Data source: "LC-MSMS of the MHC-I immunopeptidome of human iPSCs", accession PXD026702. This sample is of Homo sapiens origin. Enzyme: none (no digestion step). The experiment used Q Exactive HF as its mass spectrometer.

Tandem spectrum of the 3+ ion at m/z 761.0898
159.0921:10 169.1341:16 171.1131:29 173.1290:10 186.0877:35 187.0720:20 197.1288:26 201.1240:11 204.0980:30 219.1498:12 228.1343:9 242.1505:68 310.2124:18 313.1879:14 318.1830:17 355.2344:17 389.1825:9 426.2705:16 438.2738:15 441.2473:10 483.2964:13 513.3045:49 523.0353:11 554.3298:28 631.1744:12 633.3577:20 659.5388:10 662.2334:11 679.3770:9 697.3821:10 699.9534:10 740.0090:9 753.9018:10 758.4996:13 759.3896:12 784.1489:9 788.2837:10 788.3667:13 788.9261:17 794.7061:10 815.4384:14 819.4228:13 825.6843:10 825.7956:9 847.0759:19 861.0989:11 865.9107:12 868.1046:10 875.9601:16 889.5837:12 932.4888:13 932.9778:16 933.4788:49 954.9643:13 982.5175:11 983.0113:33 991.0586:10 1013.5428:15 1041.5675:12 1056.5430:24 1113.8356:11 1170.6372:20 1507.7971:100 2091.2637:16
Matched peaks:
* 204.10 = y2
* 513.30 = y5
* 171.11 = b2
* 242.15 = b3
* 355.23 = b4
* 426.27 = b5
* 483.30 = b6
* 554.33 = b7
* 1013.54 = b11
* 186.09 = y2-H2O
* 187.07 = y2-NH3
* 697.38 = y7-H2O
* 982.52 = y10-NH3
* 228.13 = internal-AVG
* 310.21 = internal-PVL
* 313.19 = internal-ALAG
* 389.18 = internal-PYQ
* 438.27 = internal-PVLQ
Match: AVALAGAPYQAVGLVQGTTPVLQG [90%]
Mods: none
Elemental formula: C103H169N27O31
Calculated mass: 2280.2478 Da
Precursor error: -0.1 ppm
Share of listed intensity explained: 35%
Cleavages seen: 9 of 23
Residues the ladder does not order: A1-V2, P8-A11, V12-T19, P20-L22, Q23-G24